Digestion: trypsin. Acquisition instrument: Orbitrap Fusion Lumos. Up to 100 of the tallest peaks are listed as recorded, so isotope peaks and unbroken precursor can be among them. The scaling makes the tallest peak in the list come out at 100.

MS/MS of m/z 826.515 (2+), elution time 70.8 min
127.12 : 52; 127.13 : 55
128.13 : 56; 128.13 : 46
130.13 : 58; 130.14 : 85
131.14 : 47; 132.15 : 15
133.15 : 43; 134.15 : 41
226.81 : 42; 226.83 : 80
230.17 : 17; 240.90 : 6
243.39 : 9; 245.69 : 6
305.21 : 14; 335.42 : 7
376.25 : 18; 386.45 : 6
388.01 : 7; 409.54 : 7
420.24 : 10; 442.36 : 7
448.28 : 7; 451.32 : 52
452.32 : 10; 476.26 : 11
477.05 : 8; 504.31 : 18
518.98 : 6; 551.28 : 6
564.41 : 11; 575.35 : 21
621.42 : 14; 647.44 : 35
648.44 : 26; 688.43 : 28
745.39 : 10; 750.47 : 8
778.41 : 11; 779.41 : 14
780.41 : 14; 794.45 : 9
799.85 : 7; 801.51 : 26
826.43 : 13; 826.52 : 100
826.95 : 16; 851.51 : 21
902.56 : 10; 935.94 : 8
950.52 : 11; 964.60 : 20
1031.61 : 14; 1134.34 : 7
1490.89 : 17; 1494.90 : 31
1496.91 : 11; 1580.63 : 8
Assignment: (tmtpro)-AQAIITEGLK(tmtpro) (0.99)
Modified residues: a TMTpro tag on the N-terminus and a TMTpro tag on K10 | Chemical formula: C62[13C]14H132N14[15N]4O21 | Monoisotopic mass: 1651.0166 Da | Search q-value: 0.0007 | Measured neutral mass: 1651.015 Da | Cleavage: one end was not made by the enzyme
Labelled peaks:
| m/z | ion |
|---|---|
| 127.12 | tag reporter |
| 127.13 | tag reporter |
| 128.13 | tag reporter |
| 128.13 | tag reporter |
| 130.13 | tag reporter |
| 130.14 | tag reporter |
| 131.14 | tag reporter |
| 132.15 | tag reporter |
| 133.15 | tag reporter |
| 134.15 | tag reporter |
| 305.21 | intact tag |
| 376.25 | b1 |
| 451.32 | y1 |
| 452.32 | y1 isotope |
| 504.31 | b2 |
| 564.41 | y2 |
| 575.35 | b3 |
| 621.42 | y3 |
| 688.43 | b4 |
| 750.47 | y4 |
| 801.51 | b5 |
| 826.52 | prec^2+ |
| 851.51 | y5 |
| 902.56 | b6 |
| 964.60 | y6 |
| 1031.61 | b7 |